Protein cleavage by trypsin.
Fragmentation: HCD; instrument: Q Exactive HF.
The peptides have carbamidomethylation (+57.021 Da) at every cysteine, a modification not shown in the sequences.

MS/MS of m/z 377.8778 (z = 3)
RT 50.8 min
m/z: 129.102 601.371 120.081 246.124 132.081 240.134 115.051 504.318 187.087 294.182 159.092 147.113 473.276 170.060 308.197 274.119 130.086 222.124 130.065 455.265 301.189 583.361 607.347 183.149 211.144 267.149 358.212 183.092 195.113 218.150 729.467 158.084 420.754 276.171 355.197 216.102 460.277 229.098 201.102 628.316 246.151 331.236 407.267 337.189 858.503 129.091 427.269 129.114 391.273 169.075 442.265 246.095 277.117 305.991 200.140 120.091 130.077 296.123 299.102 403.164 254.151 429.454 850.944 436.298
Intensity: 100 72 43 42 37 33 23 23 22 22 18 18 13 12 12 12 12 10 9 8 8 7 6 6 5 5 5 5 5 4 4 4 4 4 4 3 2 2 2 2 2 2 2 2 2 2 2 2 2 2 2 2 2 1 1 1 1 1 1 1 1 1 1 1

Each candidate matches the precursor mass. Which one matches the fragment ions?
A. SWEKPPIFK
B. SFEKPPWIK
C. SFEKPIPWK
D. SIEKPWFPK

Best fit: A
Count of matched b and y ions: 11 for A, 1 for B, 1 for C and 1 for D.

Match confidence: highly likely, 85%
Not ruled out: WSEKPPIFK [less likely, 10%]
Peak annotations for the first candidate:
ion	m/z
y1	147.11
y2	294.18
y3	407.27
y4	504.32
y5	601.37
y5^2+	301.19
y6	729.47
y7	858.50
b2	274.12
b3	403.16
b5	628.32
y1-H2O	129.10
y1-NH3	130.09
y2-H2O	276.17
y7-H2O^2+	420.75
a2	246.12
internal PI-CO	183.15
internal PP	195.11
internal PI	211.14
internal PPI	308.20
internal EKP-H2O	337.19
internal EKP	355.20
internal PIF	358.21
internal PPIF	455.27
F immonium	120.08
W immonium	159.09